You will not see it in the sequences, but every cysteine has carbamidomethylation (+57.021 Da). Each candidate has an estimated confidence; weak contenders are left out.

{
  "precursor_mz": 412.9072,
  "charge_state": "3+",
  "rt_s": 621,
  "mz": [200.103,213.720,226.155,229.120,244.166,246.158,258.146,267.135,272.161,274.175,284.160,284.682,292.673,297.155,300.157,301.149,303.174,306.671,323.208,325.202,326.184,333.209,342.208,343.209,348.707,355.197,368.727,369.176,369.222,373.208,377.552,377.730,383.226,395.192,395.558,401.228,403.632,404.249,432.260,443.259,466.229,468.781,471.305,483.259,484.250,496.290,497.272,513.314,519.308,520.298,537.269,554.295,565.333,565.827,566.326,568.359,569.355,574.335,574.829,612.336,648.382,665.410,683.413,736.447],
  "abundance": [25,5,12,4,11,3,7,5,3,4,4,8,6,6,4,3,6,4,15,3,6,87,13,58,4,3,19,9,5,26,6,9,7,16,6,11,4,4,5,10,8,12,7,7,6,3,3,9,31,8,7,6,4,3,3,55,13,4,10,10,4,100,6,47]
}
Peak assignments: y2 +AR (246.158), y3 +P (343.209), y4 +K (471.305), y5 +P (568.359), y5 2+ (284.682), y6 +P (665.410), y6 2+ (333.209), y7 +A (736.447), y7 2+ (368.727), y8 2+ +K(lac) (468.781), y9 2+ +T (519.308), b2 +AQ (200.103), b3 +T (301.149), y3-NH3 (326.184), y6-NH3 (648.382), y10-H2O 2+ (574.335), y10-NH3 2+ (574.829), b4-H2O (483.259), b5-H2O (554.295), internal PK (226.155), internal K(lac)A-CO (244.166), internal K(lac)A (272.161), internal PPK (323.208), internal TK(lac)A-H2O (355.197), internal TK(lac)A (373.208)
Best candidate: AQTK(lac)APPKPAR
Estimated confidence: 0.75
Alternatives: anything else (confidence 0.25)
Neutral mass: 1235.700 Da

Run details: The sample comes from Homo sapiens. Recorded for this sample: strain: HepG2; material: cells; health: hepatoblastoma; genotype: SIRT1 knockout; extract: lysine lactylation peptide enrichment (pan anti-Kla). Protein digestion was performed with trypsin. Data were collected with HCD fragmentation on Q Exactive HF.